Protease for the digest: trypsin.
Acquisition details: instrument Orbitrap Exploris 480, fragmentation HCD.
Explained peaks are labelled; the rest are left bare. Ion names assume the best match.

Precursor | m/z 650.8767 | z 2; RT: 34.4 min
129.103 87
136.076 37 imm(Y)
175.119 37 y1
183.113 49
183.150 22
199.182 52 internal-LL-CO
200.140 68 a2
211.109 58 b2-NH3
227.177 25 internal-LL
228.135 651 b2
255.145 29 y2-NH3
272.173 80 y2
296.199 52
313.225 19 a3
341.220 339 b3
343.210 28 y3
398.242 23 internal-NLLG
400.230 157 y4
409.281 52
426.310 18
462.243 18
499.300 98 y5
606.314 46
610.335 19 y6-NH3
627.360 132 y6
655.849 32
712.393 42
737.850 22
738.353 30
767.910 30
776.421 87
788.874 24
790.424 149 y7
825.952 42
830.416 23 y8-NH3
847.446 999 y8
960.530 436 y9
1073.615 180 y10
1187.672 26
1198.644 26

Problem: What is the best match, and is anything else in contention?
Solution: LNLLGYQVGAPR (99%)

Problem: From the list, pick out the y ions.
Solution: y1, y2, y3, y4, y5, y6, y7, y8, y9 and y10.

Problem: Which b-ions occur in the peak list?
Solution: b2 and b3.

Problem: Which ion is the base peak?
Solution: What appears at m/z 847.446 is y8, namely the last 8 residues (GYQVGAPR), charge 1+.